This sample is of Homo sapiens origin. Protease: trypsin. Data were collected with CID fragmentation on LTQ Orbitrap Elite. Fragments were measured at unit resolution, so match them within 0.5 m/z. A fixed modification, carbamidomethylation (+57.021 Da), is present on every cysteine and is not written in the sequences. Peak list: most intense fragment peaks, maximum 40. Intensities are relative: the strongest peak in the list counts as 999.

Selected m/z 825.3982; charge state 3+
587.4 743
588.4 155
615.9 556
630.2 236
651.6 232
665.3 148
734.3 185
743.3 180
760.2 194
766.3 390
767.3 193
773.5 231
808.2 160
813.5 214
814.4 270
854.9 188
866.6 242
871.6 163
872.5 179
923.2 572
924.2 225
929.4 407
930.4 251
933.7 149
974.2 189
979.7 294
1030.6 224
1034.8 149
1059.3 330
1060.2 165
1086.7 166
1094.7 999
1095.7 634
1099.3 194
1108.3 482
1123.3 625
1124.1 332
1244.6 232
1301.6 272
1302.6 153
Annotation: 665.3: y(7); 766.3: y(8) +T; 929.4: y(9) +Y; 587.4: y(11) 2+ +PF; 615.9: y(12) 2+ +G; 866.6: y(16) 2+; 923.2: y(17) 2+ +I; 979.7: y(18) 2+ +I; 1108.3: y(20) 2+ +EQ; 630.2: b(5); 743.3: b(6) +I; 872.5: b(7) +E; 1244.6: b(10) +KDE; 1301.6: b(11) +G; 651.6: b(11) 2+; 773.5: b(13) 2+ +PF; 854.9: b(14) 2+ +Y; 974.2: b(16) 2+ +TH; 1030.6: b(17) 2+ +L; 1059.3: b(18) 2+ +G; 1094.7: b(19) 2+ +A; 1123.3: b(20) 2+ +G; 767.3: y(8) isotope; 930.4: y(9) isotope; 1302.6: b(11) isotope
Rank 1: CVEQIIEKDEGPFYTHLGAGPN
Probability correct: 90%
Modifications: only the fixed ones; Elemental formula: C109H164N28O36S; Calculated mass: 2473.1584 Da; Precursor error: +5.8 ppm; Explained intensity: 72%; Cleavages seen: 15 of 21; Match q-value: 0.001; Source protein: Methylcytosine dioxygenase TET2 (TET2, Q6N021); Residues: 1135-1156; Organism: Homo sapiens; Precursor neutral mass: 2473.173 Da; Cleavage: one end was not made by the enzyme